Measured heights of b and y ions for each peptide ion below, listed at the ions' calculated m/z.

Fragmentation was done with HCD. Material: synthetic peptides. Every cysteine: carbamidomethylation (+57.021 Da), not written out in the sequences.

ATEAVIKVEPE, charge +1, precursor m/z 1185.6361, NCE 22
-----
373.172 | 3 b4
472.240 | 13 b5
585.324 | 14 b6
601.319 | 11 y5
713.419 | 6 b7
714.403 | 6 y6
812.488 | 48 b8
813.472 | 1 y7
884.509 | 2 y8
941.530 | 100 b9
1038.583 | 2 b10
-----

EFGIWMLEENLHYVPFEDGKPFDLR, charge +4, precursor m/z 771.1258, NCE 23
-----
277.118 | 7 b2
288.203 | 32 y2
334.140 | 14 b3
416.737 | 4 y7++
447.224 | 7 b4
633.303 | 3 b5
647.351 | 10 y5
660.833 | 11 y11++
692.678 | 4 y17+++
710.367 | 3 y12++
735.692 | 14 y18+++
773.387 | 33 y19+++
791.899 | 4 y13++
817.067 | 47 y20+++
860.428 | 5 y14++
879.093 | 100 y21+++
916.788 | 3 y22+++
935.795 | 18 y23+++
1038.513 | 1 y17++
1103.034 | 3 y18++
1159.576 | 5 y19++
1320.658 | 1 y11
-----

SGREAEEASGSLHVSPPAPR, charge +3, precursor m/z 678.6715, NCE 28
-----
175.119 | 3 y1
269.161 | 1 y5++
272.172 | 1 y2
430.741 | 34 y8++
440.262 | 3 y4
459.202 | 1 b9++
487.283 | 5 y9++
537.314 | 47 y5
559.309 | 1 y11++
624.346 | 92 y6
630.284 | 3 b6
638.344 | 8 y13++
656.300 | 100 b13++
702.865 | 3 y14++
705.834 | 64 b14++
723.415 | 57 y7
749.350 | 42 b15++
759.327 | 6 b7
767.386 | 1 y15++
797.876 | 3 b16++
830.364 | 6 b8
860.474 | 21 y8
867.426 | 1 y17++
881.921 | 6 b18++
917.396 | 1 b9
974.417 | 4 b10
1061.449 | 13 b11
1174.533 | 34 b12
-----

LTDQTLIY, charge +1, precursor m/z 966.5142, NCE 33
-----
182.081 | 7 y1
215.139 | 89 b2
295.165 | 8 y2
330.166 | 24 b3
458.225 | 57 b4
559.272 | 100 b5
672.356 | 56 b6
785.440 | 15 b7
-----

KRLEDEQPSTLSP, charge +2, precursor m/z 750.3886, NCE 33
-----
116.071 | 83 y1
203.103 | 96 y2
285.203 | 3 b2
386.203 | 3 b6++
450.233 | 20 b7++
498.759 | 21 b8++
527.330 | 8 b4
542.275 | 15 b9++
592.799 | 31 b10++
601.319 | 5 y6
642.357 | 30 b5
649.341 | 17 b11++
692.857 | 29 b12++
729.378 | 4 y7
771.400 | 26 b6
858.420 | 5 y8
899.458 | 100 b7
1083.543 | 12 b9
1184.591 | 15 b10
1297.675 | 20 b11
1384.707 | 5 b12
-----

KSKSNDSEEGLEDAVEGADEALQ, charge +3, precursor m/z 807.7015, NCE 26
-----
147.076 | 100 y1
216.134 | 1 b2
260.160 | 31 y2
331.198 | 2 y3
503.228 | 1 b9++
531.739 | 1 b10++
588.281 | 4 b11++
652.802 | 3 b12++
660.331 | 3 b6
703.326 | 2 y7
710.315 | 5 b13++
745.834 | 8 b14++
795.368 | 12 b15++
832.368 | 3 y8
859.889 | 10 b16++
876.406 | 3 b8
888.400 | 5 b17++
923.919 | 9 b18++
931.437 | 2 y9
981.432 | 16 b19++
1005.448 | 2 b9
1045.953 | 20 b20++
1062.470 | 2 b10
1081.472 | 43 b21++
1138.014 | 25 b22++
1175.554 | 2 b11
-----

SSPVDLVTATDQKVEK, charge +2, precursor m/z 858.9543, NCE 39
-----
147.113 | 60 y1
175.071 | 17 b2
272.124 | 31 b3
276.155 | 60 y2
371.193 | 6 b4
375.224 | 69 y3
486.219 | 6 b5
503.319 | 91 y4
599.304 | 18 b6
631.377 | 71 y5
698.372 | 4 b7
746.404 | 36 y6
815.438 | 18 y15++
847.452 | 48 y7
918.489 | 45 y8
1019.537 | 100 y9
1118.605 | 38 y10
1231.689 | 14 y11
1346.716 | 21 y12
-----

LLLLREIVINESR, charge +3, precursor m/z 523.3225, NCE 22
-----
227.175 | 19 b2
253.122 | 1 y4++
262.151 | 3 y2
309.664 | 7 y5++
340.259 | 2 b3
359.198 | 2 y6++
369.747 | 2 b6++
391.194 | 3 y3
426.289 | 6 b7++
475.823 | 9 b8++
505.237 | 17 y4
532.366 | 2 b9++
558.312 | 3 y9++
614.854 | 15 y10++
618.321 | 20 y5
671.396 | 100 y11++
717.389 | 9 y6
727.938 | 14 y12++
738.487 | 4 b6
851.571 | 7 b7
950.640 | 11 b8
-----

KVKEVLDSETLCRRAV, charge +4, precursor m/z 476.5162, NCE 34
-----
118.086 | 4 y1
189.123 | 1 y2
228.171 | 3 b2
292.692 | 1 b5++
356.266 | 1 b3
387.724 | 1 y6++
438.248 | 12 y7++
450.263 | 2 b8++
485.308 | 2 b4
502.769 | 9 y8++
546.285 | 57 y9++
559.298 | 5 y14+++
584.377 | 5 b5
592.321 | 3 y15+++
603.798 | 100 y10++
660.340 | 29 y11++
661.356 | 7 y5
709.875 | 5 y12++
774.396 | 11 y13++
-----

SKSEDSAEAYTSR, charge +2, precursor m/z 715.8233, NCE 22
-----
175.119 | 4 y1
216.134 | 100 b2
262.151 | 7 y2
303.166 | 10 b3
363.199 | 18 y3
432.209 | 17 b4
526.262 | 15 y4
547.236 | 56 b5
597.299 | 27 y5
608.260 | 3 y11++
634.268 | 9 b6
705.305 | 14 b7
726.342 | 24 y6
797.379 | 17 y7
834.348 | 17 b8
884.411 | 50 y8
905.385 | 9 b9
999.438 | 24 y9
1068.448 | 10 b10
1128.480 | 15 y10
1215.512 | 95 y11
1256.528 | 3 b12
-----

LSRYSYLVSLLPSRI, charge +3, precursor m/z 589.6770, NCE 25
-----
132.102 | 8 y1
201.123 | 10 b2
236.648 | 9 y4++
293.190 | 5 y5++
442.237 | 8 b7++
472.288 | 100 y4
491.771 | 5 b8++
535.287 | 12 b9++
585.372 | 33 y5
591.830 | 6 b10++
698.456 | 16 y6
770.383 | 10 b6
785.488 | 35 y7
883.467 | 19 b7
884.556 | 5 y8
982.536 | 8 b8
1069.568 | 10 b9
1182.652 | 15 b10
-----

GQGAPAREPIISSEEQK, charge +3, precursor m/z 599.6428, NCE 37
-----
147.113 | 31 y1
186.087 | 100 b2
243.109 | 94 b3
275.171 | 38 y2
314.146 | 12 b4
404.214 | 17 y3
533.257 | 13 y4
620.289 | 27 y5
638.337 | 2 b7
658.346 | 2 y11++
693.865 | 4 y12++
707.321 | 74 y6
742.391 | 85 y13++
767.379 | 8 b8
777.910 | 6 y14++
806.420 | 49 y15++
820.405 | 37 y7
933.489 | 8 y8
977.516 | 10 b10
1030.542 | 9 y9
1159.584 | 3 y10
1483.775 | 3 y13
-----

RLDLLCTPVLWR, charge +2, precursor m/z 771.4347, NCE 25
-----
175.119 | 38 y1
270.192 | 8 b2
361.198 | 4 y2
385.219 | 100 b3
386.229 | 6 y6++
498.303 | 7 b4
591.339 | 6 b10++
611.388 | 7 b5
670.404 | 4 y5
872.466 | 11 b7
931.482 | 7 y7
1044.566 | 7 y8
1068.587 | 11 b9
1157.650 | 73 y9
1181.671 | 22 b10
1272.677 | 8 y10
1367.750 | 24 b11
1385.761 | 9 y11
-----